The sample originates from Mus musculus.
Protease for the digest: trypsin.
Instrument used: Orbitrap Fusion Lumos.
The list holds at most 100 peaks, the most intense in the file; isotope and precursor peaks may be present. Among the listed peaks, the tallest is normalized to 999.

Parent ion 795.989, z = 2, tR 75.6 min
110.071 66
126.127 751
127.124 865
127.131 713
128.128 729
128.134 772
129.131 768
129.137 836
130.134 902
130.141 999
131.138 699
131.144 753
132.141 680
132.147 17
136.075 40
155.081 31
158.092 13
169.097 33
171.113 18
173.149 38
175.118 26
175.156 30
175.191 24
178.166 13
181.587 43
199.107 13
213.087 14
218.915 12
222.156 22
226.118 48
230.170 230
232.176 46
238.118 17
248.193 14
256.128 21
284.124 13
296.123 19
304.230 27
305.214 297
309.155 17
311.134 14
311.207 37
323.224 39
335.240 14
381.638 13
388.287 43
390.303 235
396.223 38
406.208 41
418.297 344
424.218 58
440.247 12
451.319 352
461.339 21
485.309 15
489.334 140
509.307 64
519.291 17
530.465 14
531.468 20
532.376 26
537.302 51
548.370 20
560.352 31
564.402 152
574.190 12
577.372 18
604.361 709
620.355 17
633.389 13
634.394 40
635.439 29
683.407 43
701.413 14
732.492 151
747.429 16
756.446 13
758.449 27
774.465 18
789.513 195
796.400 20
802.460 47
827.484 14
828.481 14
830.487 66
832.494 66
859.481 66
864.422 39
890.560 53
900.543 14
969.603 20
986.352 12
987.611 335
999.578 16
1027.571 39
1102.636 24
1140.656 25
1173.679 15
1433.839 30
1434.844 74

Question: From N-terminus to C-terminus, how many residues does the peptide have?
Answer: Residues: 10.

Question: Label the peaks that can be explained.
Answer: 451.32 y1 +K(tmtpro), 564.40 y2 +L, 635.44 y3 +A, 732.49 y4 +P, 789.51 y5 +G, 890.56 y6 +T, 987.61 y7 +P, 1102.64 y8 +D, 1173.68 y9 +A, 418.30 b1 +(tmtpro)-L, 489.33 b2 +A, 604.36 b3 +D, 701.41 b4 +P, 802.46 b5 +T, 859.48 b6 +G, 1027.57 b8 +PA, 1140.66 b9 +L, 969.60 y7-H2O, 485.31 y7-H2O++, 683.41 b4-H2O, 390.30 a1, 461.34 a2, 774.47 a5, 999.58 a8, 155.08 internal GP, 169.10 internal PA, 171.11 internal PT-CO, 199.11 internal PT, 213.09 internal DP, 226.12 internal GPA, 238.12 internal PTG-H2O, 256.13 internal PTG, 284.12 internal ADP, 424.22 internal PTGPA, 537.30 internal PTGPAL, 305.21 tag ion, 126.13 reporter ion, 127.12 reporter ion, 127.13 reporter ion, 128.13 reporter ion, 128.13 reporter ion, 129.13 reporter ion, 129.14 reporter ion, 130.13 reporter ion, 130.14 reporter ion, 131.14 reporter ion, 131.14 reporter ion, 132.14 reporter ion, 132.15 reporter ion

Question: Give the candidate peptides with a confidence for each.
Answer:
* (tmtpro)-LADPTGPALK(tmtpro) - almost certain